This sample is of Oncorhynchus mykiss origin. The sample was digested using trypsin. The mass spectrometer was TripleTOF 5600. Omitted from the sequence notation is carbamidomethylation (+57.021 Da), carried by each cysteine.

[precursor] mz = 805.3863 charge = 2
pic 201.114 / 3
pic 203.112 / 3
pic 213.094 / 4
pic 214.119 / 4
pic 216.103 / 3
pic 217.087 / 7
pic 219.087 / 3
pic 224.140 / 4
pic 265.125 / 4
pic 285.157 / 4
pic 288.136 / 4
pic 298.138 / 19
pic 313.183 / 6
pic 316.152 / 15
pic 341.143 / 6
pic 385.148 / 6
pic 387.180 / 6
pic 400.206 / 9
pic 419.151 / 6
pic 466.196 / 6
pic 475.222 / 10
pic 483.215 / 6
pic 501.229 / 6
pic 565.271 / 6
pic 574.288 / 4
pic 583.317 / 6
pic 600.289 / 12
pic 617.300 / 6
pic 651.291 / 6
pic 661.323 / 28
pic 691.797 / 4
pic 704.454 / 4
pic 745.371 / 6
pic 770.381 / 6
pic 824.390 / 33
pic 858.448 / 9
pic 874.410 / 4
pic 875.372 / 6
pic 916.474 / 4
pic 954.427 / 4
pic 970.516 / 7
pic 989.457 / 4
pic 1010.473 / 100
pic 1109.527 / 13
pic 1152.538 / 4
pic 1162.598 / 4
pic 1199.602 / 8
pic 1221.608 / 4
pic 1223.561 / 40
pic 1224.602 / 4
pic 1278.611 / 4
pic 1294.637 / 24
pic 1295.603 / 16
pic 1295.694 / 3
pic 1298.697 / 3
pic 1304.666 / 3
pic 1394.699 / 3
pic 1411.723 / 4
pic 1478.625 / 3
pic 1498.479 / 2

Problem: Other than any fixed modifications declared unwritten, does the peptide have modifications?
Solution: No.

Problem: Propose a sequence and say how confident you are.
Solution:
1. DTVANVWYSVNGER	99%

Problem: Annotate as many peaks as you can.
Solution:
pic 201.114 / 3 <?>
pic 203.112 / 3 <?>
pic 213.094 / 4 <?>
pic 214.119 / 4 <internal NV>
pic 216.103 / 3 <?>
pic 217.087 / 7 <?>
pic 219.087 / 3 <?>
pic 224.140 / 4 <?>
pic 265.125 / 4 <?>
pic 285.157 / 4 <?>
pic 288.136 / 4 <?>
pic 298.138 / 19 <b3-H2O>
pic 313.183 / 6 <?>
pic 316.152 / 15 <b3>
pic 341.143 / 6 <?>
pic 385.148 / 6 <?>
pic 387.180 / 6 <?>
pic 400.206 / 9 <?>
pic 419.151 / 6 <?>
pic 466.196 / 6 <?>
pic 475.222 / 10 <y4>
pic 483.215 / 6 <b5-H2O>
pic 501.229 / 6 <b5>
pic 565.271 / 6 <?>
pic 574.288 / 4 <y5>
pic 583.317 / 6 <?>
pic 600.289 / 12 <b6>
pic 617.300 / 6 <?>
pic 651.291 / 6 <?>
pic 661.323 / 28 <y6>
pic 691.797 / 4 <?>
pic 704.454 / 4 <?>
pic 745.371 / 6 <?>
pic 770.381 / 6 <?>
pic 824.390 / 33 <y7>
pic 858.448 / 9 <?>
pic 874.410 / 4 <?>
pic 875.372 / 6 <?>
pic 916.474 / 4 <?>
pic 954.427 / 4 <?>
pic 970.516 / 7 <?>
pic 989.457 / 4 <?>
pic 1010.473 / 100 <y8>
pic 1109.527 / 13 <y9>
pic 1152.538 / 4 <?>
pic 1162.598 / 4 <?>
pic 1199.602 / 8 <?>
pic 1221.608 / 4 <?>
pic 1223.561 / 40 <y10>
pic 1224.602 / 4 <?>
pic 1278.611 / 4 <?>
pic 1294.637 / 24 <y11>
pic 1295.603 / 16 <?>
pic 1295.694 / 3 <?>
pic 1298.697 / 3 <?>
pic 1304.666 / 3 <?>
pic 1394.699 / 3 <?>
pic 1411.723 / 4 <?>
pic 1478.625 / 3 <?>
pic 1498.479 / 2 <?>

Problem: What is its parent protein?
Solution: Eukaryotic translation initiation factor 3 subunit I (eif3i, A0A060YJK1), residues 38 to 51.